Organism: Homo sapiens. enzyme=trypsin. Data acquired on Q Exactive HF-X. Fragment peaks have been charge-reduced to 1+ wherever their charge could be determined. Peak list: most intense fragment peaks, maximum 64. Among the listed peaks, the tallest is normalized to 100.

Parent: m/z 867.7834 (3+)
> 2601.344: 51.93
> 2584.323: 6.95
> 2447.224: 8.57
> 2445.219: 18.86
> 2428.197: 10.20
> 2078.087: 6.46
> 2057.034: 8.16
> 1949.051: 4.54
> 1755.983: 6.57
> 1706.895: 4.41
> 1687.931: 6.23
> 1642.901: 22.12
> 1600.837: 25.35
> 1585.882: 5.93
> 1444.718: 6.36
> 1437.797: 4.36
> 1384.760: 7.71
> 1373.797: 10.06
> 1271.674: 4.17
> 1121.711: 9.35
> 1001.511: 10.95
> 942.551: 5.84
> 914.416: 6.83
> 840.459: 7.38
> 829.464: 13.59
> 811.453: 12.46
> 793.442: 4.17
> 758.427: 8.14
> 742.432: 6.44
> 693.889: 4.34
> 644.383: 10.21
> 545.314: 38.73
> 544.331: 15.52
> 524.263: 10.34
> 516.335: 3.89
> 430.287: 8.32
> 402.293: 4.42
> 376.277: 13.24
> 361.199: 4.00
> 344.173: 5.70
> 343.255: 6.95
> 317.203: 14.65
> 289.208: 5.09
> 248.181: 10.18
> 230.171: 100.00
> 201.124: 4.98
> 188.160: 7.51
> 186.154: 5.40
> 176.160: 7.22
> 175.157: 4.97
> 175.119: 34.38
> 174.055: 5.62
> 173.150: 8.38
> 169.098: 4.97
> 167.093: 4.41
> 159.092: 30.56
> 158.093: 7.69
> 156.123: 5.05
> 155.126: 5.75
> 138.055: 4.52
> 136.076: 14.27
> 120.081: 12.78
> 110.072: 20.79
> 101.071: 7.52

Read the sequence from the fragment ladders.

Precursor neutral mass is 2600.328 Da (m/z 867.7834, charge state 3+).

The y ions, taken from the C-terminus, build up from water plus a proton (19.018):
y1 175.119: +156.101 = R
y2 361.199: +186.080 = W
y3 524.263: +163.064 = Y
y 914.416: +390.153 = a gap, not read here
y 1271.674: +357.258 = K(+229.16)
y 1384.760: +113.086 = L/I
y 1600.837: +216.077 = possibly D + T, or E + S
y 2057.034: +456.197 = a gap, not read here
Step from the final y ion to the whole peptide (MH+): 544.30 = possibly E + W, after taking off the terminal +229.16

b ladder from the N-terminus, baseline proton = 1.007:
b1 317.203: +316.196 = S with the terminal +229.16
b2 430.287: +113.084 = L/I
b3 545.314: +115.027 = D
b4 644.383: +99.069 = V
b5 758.427: +114.044 = N
b7 1001.511: +243.084 = possibly D + Q, or E + N, or G + W
b 1687.931: +686.420 = a gap, not read here
b 1949.051: +261.120 = possibly F + N
b 2078.087: +129.036 = E
Delta (MH+ - H2O - last b): 505.24 = a gap, not read here

Together the steps give [TMT6plex]-SLDVN[243.084][216.077]LK[TMT6plex][261.120]EYWR, with each open stretch written as its mass. Mass does not tell L from I, so L stands for either.

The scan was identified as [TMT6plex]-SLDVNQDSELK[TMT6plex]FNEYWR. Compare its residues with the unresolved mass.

The gap of 243.084 is QD, calculated 243.086.
The gap of 216.077 is SE, calculated 216.075.
The gap of 261.120 is FN, calculated 261.111.
The peptide's calculated mass is 2600.328 Da.

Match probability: 99%
Fragment assignments: 175.119 -> y1; 361.199 -> y2; 524.263 -> y3; 914.416 -> y6; 1271.674 -> y7; 1384.760 -> y8; 1600.837 -> y10; 2057.034 -> y14; 317.203 -> b1; 430.287 -> b2; 545.314 -> b3; 644.383 -> b4; 758.427 -> b5; 1001.511 -> b7; 1687.931 -> b11; 1949.051 -> b13; 2078.087 -> b14; 158.093 -> y1-17; 344.173 -> y2-17; 289.208 -> a1; 402.293 -> a2; 2601.344 -> parent; 101.071 -> Imm-Q; 120.081 -> Imm-F; 136.076 -> Imm-Y; 159.092 -> Imm-W; 230.171 -> cleaved tag